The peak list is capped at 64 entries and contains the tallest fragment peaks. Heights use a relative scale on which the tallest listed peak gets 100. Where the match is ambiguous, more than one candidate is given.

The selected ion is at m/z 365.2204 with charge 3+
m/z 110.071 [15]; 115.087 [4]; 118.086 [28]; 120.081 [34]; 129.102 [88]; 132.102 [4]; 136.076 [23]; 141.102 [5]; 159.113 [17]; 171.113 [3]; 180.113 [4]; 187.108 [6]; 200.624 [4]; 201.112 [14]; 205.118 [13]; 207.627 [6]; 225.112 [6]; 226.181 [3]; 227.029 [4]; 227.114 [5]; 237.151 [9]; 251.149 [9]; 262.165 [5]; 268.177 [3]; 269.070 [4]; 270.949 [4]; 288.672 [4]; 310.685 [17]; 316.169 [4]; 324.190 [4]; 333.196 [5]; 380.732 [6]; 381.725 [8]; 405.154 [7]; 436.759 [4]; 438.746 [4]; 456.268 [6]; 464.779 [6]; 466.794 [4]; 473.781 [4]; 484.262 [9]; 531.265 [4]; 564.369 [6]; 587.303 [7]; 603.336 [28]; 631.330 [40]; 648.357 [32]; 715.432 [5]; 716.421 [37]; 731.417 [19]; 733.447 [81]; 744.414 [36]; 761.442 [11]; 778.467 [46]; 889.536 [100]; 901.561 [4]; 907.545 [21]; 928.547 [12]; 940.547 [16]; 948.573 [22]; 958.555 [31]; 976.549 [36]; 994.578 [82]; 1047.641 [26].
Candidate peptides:
- SRRTFIKSV [confident]
Share of listed intensity explained: 41%
Cleavages seen: 6 of 8
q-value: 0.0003
Protein match: Chitinase-3-like protein 1 (CHI3L1, P36222)
Observed mass: 1092.639 Da
Order taken from the database: S1-R3
Assignments:
m/z 110.071 [15] [unassigned]; 115.087 [4] [unassigned]; 118.086 [28] [y1]; 120.081 [34] [imm(F)]; 129.102 [88] [unassigned]; 132.102 [4] [unassigned]; 136.076 [23] [unassigned]; 141.102 [5] [unassigned]; 159.113 [17] [unassigned]; 171.113 [3] [unassigned]; 180.113 [4] [unassigned]; 187.108 [6] [y2-18]; 200.624 [4] [b3^2+]; 201.112 [14] [unassigned]; 205.118 [13] [y2]; 207.627 [6] [unassigned]; 225.112 [6] [unassigned]; 226.181 [3] [unassigned]; 227.029 [4] [unassigned]; 227.114 [5] [b2-17]; 237.151 [9] [unassigned]; 251.149 [9] [b4^2+]; 262.165 [5] [unassigned]; 268.177 [3] [unassigned]; 269.070 [4] [unassigned]; 270.949 [4] [unassigned]; 288.672 [4] [y5-17^2+]; 310.685 [17] [unassigned]; 316.169 [4] [b5-17^2+]; 324.190 [4] [unassigned]; 333.196 [5] [unassigned]; 380.732 [6] [unassigned]; 381.725 [8] [unassigned]; 405.154 [7] [unassigned]; 436.759 [4] [b7-17^2+]; 438.746 [4] [unassigned]; 456.268 [6] [unassigned]; 464.779 [6] [unassigned]; 466.794 [4] [unassigned]; 473.781 [4] [unassigned]; 484.262 [9] [b4-17]; 531.265 [4] [unassigned]; 564.369 [6] [unassigned]; 587.303 [7] [unassigned]; 603.336 [28] [unassigned]; 631.330 [40] [b5-17]; 648.357 [32] [b5]; 715.432 [5] [unassigned]; 716.421 [37] [unassigned]; 731.417 [19] [unassigned]; 733.447 [81] [a6]; 744.414 [36] [b6-17]; 761.442 [11] [b6]; 778.467 [46] [unassigned]; 889.536 [100] [b7]; 901.561 [4] [unassigned]; 907.545 [21] [unassigned]; 928.547 [12] [unassigned]; 940.547 [16] [unassigned]; 948.573 [22] [unassigned]; 958.555 [31] [b8-18]; 976.549 [36] [unassigned]; 994.578 [82] [unassigned]; 1047.641 [26] [unassigned].

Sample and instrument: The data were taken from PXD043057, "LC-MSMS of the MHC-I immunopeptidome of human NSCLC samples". In terms of species, the sample is from Homo sapiens. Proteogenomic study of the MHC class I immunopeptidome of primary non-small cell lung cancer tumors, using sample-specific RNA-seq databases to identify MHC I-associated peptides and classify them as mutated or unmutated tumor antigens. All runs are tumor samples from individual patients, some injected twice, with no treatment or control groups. No protease digestion was performed before the peptides were measured. Acquisition instrument: orbitrap.